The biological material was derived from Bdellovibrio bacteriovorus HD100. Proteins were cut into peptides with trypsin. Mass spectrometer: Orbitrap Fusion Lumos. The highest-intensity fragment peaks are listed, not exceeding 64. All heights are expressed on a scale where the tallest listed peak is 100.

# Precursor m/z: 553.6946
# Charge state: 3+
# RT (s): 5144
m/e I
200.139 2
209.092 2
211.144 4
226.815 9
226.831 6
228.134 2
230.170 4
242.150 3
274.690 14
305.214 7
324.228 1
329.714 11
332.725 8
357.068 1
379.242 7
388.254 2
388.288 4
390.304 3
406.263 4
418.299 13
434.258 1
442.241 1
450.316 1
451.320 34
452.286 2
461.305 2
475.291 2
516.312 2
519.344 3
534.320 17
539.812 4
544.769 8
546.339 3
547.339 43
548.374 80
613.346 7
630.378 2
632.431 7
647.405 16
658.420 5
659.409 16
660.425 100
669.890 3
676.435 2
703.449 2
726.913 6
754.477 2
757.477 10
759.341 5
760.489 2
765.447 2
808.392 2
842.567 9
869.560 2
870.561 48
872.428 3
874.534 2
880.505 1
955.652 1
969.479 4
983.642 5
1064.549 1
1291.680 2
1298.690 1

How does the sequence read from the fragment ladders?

Precursor m/z 553.6946, charge 3+, neutral mass 1658.062 Da.

The y series goes from the C-terminus, and its starting value is water plus a proton (19.018):
y1 451.320: +432.302 = K(+304.21)
y2 548.374: +97.054 = P
y3 676.435: +128.061 = Q
Whole peptide (MH+) minus the last y ion: 982.63 = a gap that this step does not resolve

The b ions, taken from the N-terminus, build up from a proton (1.007):
b1 418.299: +417.292 = L/I with the terminal +304.21
b2 547.339: +129.040 = E
b3 660.425: +113.086 = L/I
b4 757.477: +97.052 = P
b5 870.561: +113.084 = L/I
b6 983.642: +113.081 = L/I
From the last b ion to the whole peptide (MH+, less water): 657.42 = a gap that this step does not resolve

It matches [+304.2071]-LELPLIQPK[+304.2071], which is 1658.063 Da by calculation. The masses do not tell L from I, so that choice is not read from the ladders.

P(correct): 99%
Fragment annotation: y1 = 451.32 | y2 = 548.37 | y2^2 = 274.69 | y3 = 676.44 | b1 = 418.30 | b2 = 547.34 | b3 = 660.43 | b4 = 757.48 | b5 = 870.56 | b6 = 983.64 | y3-18 = 658.42 | y3-17 = 659.41 | a1 = 390.30 | a2 = 519.34 | a3 = 632.43 | a5 = 842.57 | a6 = 955.65 | LP internal = 211.14 | IQ internal = 242.15 | LPL internal = 324.23 | PLIQ internal = 452.29 | whole tag = 305.21